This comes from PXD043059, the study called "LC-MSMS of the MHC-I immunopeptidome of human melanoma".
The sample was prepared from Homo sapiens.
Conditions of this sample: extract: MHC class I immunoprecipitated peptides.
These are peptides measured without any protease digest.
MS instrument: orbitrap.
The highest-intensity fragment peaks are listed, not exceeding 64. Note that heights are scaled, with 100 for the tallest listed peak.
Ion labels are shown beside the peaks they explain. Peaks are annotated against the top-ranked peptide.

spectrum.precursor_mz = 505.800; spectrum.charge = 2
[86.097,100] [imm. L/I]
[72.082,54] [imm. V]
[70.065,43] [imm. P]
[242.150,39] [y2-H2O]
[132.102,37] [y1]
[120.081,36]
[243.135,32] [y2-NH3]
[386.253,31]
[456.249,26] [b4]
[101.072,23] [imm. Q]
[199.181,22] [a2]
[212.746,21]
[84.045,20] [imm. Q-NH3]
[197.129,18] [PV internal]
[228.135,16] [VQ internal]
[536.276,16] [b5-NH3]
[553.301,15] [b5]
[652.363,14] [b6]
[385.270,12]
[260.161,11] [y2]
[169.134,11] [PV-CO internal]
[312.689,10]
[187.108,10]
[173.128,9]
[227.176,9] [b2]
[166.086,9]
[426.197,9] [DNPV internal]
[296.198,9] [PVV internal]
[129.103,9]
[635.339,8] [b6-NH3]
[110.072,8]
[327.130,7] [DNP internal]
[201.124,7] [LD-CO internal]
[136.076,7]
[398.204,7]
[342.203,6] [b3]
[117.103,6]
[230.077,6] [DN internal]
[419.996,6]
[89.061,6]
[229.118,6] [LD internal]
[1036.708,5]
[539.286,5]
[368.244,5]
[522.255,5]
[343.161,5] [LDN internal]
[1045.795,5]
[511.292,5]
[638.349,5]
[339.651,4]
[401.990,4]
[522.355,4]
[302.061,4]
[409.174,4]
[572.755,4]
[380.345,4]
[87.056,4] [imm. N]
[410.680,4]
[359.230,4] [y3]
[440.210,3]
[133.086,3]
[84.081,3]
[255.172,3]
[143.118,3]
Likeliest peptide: ILDNPVVQL (prob. 0.99)
Modifications: none; Calculated monoisotopic mass: 1009.5808 Da; Protein: Ubiquitin-associated domain-containing protein 1 (UBAC1, Q9BSL1); Measured neutral mass: 1009.585 Da; Residues the ladder does not order: none